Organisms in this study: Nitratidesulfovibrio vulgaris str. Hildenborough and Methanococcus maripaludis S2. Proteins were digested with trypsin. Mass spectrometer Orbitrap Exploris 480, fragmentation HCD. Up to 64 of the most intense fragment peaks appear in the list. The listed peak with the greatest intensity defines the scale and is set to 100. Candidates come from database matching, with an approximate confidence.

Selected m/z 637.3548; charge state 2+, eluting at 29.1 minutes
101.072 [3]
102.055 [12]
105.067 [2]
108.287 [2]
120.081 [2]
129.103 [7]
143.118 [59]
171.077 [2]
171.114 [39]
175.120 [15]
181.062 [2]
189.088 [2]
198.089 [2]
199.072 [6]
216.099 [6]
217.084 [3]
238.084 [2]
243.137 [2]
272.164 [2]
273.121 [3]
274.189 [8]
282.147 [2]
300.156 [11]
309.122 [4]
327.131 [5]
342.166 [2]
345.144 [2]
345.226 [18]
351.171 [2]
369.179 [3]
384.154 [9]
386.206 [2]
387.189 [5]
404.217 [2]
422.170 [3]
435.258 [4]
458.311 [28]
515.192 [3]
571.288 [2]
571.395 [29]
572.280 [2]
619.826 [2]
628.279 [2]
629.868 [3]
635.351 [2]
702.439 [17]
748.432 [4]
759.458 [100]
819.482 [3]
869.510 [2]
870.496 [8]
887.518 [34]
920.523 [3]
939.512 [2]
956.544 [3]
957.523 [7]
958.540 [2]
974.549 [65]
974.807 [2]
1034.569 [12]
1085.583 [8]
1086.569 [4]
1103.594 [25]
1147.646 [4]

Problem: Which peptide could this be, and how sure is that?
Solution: {"GLESQGMILAVR": 0.99}

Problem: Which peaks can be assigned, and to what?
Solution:
mz,ion
175.120,y1 +R
274.189,y2 +V
345.226,y3 +A
458.311,y4 +L
571.395,y5 +I
702.439,y6 +M
759.458,y7 +G
887.518,y8 +Q
974.549,y9 +S
1103.594,y10 +E
171.114,b2 +GL
300.156,b3 +E
387.189,b4 +S
870.496,y8-NH3
956.544,y9-H2O
957.523,y9-NH3
1085.583,y10-H2O
1086.569,y10-NH3
282.147,b3-H2O
369.179,b4-H2O
143.118,a2
272.164,a3
189.088,int ES-CO
198.089,int SQ-H2O
199.072,int ES-H2O
216.099,int SQ
217.084,int ES
243.137,int LE
273.121,int SQG
327.131,int ESQ-H2O
345.144,int ESQ
101.072,Imm-Q
102.055,Imm-E

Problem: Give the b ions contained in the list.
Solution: b2, b3 and b4.